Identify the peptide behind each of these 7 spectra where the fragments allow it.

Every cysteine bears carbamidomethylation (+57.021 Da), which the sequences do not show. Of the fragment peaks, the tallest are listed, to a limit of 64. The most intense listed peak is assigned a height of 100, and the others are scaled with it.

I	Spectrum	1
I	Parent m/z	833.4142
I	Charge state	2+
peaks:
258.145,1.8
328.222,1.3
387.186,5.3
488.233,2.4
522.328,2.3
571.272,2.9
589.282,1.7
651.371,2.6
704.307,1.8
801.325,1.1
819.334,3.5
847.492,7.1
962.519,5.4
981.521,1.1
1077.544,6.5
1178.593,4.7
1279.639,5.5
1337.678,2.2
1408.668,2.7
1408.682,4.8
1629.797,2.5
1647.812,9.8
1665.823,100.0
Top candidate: GK[Lactyl]ETTDDPVEYVLK
Estimated probability: 75%
Alternatives: anything else, probability 25%
Fragment ions:
y4 522.328
y5 651.371
y7 847.492
y8 962.519
y9 1077.544
y10 1178.593
y11 1279.639
y12 1408.682
b2 258.145
b3 387.186
b4 488.233
b5 589.282
b6 704.307
b7 819.334
b5-H2O 571.272
b7-H2O 801.325
precursor 1665.823

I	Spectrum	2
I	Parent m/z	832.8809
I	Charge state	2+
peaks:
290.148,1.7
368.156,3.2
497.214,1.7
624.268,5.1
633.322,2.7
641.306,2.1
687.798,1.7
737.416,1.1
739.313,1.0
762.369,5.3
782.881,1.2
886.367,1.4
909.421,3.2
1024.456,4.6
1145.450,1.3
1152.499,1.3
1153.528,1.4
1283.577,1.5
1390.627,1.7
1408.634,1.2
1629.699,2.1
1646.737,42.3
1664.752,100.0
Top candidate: QQQQQDFEEK[hydroxyisobutyryl]DR
Estimated probability: 90%
Mods: hydroxyisobutyrylation on K10; Explained intensity: 71%; Protein: Rab GTPase-binding effector protein 2 (Rabep2, Q91WG2)
Fragment ions:
y2 290.148
y4 633.322
y5 762.369
y6 909.421
y7 1024.456
y8 1152.499
y10 1408.634
b5 641.306
y10-H2O 1390.627
b3-NH3 368.156
b5-NH3 624.268
b6-NH3 739.313
b7-NH3 886.367
precursor 1664.752

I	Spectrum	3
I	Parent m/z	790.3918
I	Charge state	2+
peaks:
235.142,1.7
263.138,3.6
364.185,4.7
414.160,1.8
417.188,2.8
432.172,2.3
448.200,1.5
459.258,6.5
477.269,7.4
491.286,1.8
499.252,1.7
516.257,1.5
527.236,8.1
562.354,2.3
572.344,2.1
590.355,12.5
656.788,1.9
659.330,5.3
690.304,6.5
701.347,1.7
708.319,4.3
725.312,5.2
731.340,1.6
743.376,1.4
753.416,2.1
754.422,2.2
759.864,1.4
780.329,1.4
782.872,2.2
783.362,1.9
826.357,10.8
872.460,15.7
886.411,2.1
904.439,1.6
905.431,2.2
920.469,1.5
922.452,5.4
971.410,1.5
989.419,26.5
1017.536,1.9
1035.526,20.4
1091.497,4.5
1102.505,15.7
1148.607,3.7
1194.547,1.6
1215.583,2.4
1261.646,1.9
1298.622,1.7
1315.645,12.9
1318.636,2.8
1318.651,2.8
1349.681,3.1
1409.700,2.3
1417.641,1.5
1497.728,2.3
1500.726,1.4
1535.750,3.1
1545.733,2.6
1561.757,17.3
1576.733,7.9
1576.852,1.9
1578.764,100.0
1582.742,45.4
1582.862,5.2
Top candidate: ETSNLYK[hydroxyisobutyryl]IQFHN
Estimated probability: 90%
Mods: hydroxyisobutyrylation on K7; Explained intensity: 18%; Protein: Protein NipSnap homolog 1 (Nipsnap1, O55125)
Fragment ions:
y3 417.188
y6 872.460
y8 1148.607
y10 1349.681
b4 432.172
b6 708.319
b7 922.452
b8 1035.526
y4-H2O 527.236
b4-H2O 414.160
b6-H2O 690.304
b7-H2O 904.439
b7-NH3 905.431

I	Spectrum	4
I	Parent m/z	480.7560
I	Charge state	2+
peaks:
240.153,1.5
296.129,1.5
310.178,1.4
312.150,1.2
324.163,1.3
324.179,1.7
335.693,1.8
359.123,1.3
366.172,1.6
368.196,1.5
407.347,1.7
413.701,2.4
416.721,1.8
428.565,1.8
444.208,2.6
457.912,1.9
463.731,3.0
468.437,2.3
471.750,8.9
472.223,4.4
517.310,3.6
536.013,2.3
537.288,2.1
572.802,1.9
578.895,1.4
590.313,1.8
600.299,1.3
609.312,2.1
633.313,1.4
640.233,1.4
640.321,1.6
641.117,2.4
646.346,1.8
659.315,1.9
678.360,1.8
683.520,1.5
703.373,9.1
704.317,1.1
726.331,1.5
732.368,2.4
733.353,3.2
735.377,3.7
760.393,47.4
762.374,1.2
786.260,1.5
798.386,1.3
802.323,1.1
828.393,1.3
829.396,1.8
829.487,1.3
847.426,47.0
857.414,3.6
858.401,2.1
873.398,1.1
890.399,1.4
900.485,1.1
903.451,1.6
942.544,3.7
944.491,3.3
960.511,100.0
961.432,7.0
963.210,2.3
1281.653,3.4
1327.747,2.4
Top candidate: LSGGEK[hydroxyisobutyryl]QR
Estimated probability: 90%
Mods: hydroxyisobutyrylation on K6; Explained intensity: 66%
Fragment ions:
y3 517.310
y4 646.346
y5 703.373
y6 760.393
y7 847.426
b5 444.208
precursor-H2O(2+) 471.750
precursor 960.511

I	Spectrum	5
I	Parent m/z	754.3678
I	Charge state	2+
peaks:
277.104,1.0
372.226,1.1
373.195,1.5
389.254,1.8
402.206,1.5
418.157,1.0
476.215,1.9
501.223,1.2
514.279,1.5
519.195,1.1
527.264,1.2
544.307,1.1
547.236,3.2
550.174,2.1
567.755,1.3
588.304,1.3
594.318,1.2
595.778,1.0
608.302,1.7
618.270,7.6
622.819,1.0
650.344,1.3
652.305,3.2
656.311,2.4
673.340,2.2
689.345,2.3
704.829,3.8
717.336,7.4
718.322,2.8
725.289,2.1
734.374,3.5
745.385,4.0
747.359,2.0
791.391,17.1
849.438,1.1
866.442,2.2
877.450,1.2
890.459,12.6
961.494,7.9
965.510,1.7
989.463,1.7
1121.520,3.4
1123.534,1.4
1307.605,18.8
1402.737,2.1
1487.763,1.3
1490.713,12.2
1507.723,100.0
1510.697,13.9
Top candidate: VTWCAVGSEEK[hydroxyisobutyryl]R
Estimated probability: 90%
Mods: hydroxyisobutyrylation on K11; Explained intensity: 70%; Protein: Lactotransferrin (Ltf, P08071)
Fragment ions:
y2 389.254
y5 734.374
y6 791.391
y7 890.459
y8 961.494
y9 1121.520
y10 1307.605
y11(2+) 704.829
b4 547.236
b5 618.270
b6 717.336
y2-NH3 372.226
a6 689.345
precursor 1507.723
int. WCA 418.157

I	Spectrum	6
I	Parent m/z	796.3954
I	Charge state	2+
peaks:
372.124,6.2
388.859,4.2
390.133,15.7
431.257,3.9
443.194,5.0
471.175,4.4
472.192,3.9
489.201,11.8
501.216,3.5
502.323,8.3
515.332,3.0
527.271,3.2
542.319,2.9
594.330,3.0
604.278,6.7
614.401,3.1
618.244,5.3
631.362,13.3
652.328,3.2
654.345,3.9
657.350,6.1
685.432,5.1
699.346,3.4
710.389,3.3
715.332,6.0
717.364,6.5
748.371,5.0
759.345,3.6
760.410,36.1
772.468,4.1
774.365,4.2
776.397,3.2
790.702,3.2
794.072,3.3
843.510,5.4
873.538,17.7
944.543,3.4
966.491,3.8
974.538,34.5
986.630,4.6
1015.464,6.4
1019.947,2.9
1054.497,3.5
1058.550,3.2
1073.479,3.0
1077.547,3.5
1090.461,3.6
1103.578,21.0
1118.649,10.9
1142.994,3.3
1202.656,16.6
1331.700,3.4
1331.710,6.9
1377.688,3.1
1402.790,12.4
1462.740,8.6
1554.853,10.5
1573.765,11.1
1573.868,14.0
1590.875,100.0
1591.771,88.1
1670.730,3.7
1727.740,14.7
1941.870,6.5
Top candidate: EMEVEK[hydroxyisobutyryl]EELELK
Estimated probability: 90%
Mods: hydroxyisobutyrylation on K6; Explained intensity: 44%; Protein: Golgb1 protein (Golgb1, B2RWW2)
Fragment ions:
y4 502.323
y5 631.362
y6 760.410
y7 974.538
y8 1103.578
y9 1202.656
y10 1331.700
y11 1462.740
b3 390.133
b4 489.201
b5 618.244
b8 1090.461
y10-H2O(2+) 657.350
b3-H2O 372.124
precursor 1591.771
int. EELE 501.216

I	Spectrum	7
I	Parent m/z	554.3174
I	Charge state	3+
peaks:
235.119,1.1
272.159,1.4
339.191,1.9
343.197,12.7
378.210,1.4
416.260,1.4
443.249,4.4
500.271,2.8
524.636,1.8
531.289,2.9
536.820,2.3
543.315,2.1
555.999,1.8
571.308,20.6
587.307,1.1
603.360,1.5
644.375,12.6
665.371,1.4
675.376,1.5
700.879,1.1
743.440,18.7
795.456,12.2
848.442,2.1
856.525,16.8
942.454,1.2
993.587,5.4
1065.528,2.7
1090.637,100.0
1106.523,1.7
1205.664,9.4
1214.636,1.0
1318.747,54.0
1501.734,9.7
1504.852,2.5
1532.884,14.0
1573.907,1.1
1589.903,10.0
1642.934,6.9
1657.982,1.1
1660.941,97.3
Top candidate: AGK[hydroxyisobutyryl]LDPHLVLDQLR
Estimated probability: 90%
Mods: hydroxyisobutyrylation on K3; Explained intensity: 90%
Fragment ions:
y3 416.260
y4 531.289
y5 644.375
y6 743.440
y7 856.525
y8 993.587
y9 1090.637
y10 1205.664
y11 1318.747
y12 1532.884
y13 1589.903
y13(2+) 795.456
b3 343.197
b5 571.308
y9-H2O(2+) 536.820
a5 543.315
precursor 1660.941
int. PH 235.119
int. GK[hydroxyisobutyryl] 272.159
int. K[hydroxyisobutyryl]LD 443.249
int. GK[hydroxyisobutyryl]LD 500.271

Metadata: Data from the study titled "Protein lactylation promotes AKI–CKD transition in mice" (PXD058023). Sample from Mus musculus. Enzyme used for proteolysis: trypsin. For these measurements the instrument was timsTOF Pro. Peaks come from MaxQuant's processed lists, in which most multiply charged fragments are given as 1+.